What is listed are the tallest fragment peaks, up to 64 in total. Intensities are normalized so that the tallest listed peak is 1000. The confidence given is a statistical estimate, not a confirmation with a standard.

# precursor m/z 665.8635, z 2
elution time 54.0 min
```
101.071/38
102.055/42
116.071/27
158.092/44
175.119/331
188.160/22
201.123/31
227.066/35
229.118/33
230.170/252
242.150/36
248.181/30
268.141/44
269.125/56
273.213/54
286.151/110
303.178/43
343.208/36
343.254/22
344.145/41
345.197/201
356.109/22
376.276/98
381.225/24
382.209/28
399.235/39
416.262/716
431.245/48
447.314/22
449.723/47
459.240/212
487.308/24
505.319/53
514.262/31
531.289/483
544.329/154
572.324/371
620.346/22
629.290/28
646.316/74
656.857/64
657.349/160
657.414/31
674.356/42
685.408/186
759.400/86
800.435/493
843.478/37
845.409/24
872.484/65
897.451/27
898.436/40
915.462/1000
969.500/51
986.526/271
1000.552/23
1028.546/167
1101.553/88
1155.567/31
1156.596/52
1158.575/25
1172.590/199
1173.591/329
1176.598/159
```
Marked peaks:
immonium Q: 101.071
y1-NH3: 158.092
y1: 175.119
ID-CO internal: 201.123
ID internal: 229.118
whole tag: 230.170
LQ internal: 242.150
y2-NH3: 286.151
y2: 303.178
IDD internal: 344.145
b1: 345.197
y3-NH3: 399.235
y3: 416.262
a2: 431.245
b2: 459.240
y4-NH3: 514.262
y4: 531.289
a3: 544.329
b3: 572.324
y5-NH3: 629.290
y5: 646.316
prec-H2O^2: 656.857
prec-NH3^2: 657.349
a4: 657.414
b4: 685.408
y6: 759.400
b5: 800.435
y7: 872.484
b6-H2O: 897.451
b6-NH3: 898.436
b6: 915.462
y8-NH3: 969.500
y8: 986.526
a7: 1000.552
b7: 1028.546
b8: 1156.596
Ranking: {"(+229.16)-DNLIDDLQR": "99%"}
Modified residues: a TMT 6/10/11-plex tag on the N-terminus
Calculated monoisotopic mass: 1329.7091 Da
Precursor mass error: +2.5 ppm
Bond coverage: 8 of 8
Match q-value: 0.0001
Protein match: Desmin (Des, P31001)
Position in protein: 180-188
Neutral mass: 1329.712 Da
Residues whose order the peaks leave open: none

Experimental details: Sample organism: Mus musculus. Recorded for this sample: strain: C57BL/6J; material: quadriceps muscle; extract: TiO2 phosphopeptide enrichment (acetyl-lysine flow-through); sex: male; mixed groups: young, aged, aged + Corylin, pooled reference. The proteins had been digested by trypsin. Instrument = Orbitrap Fusion Lumos.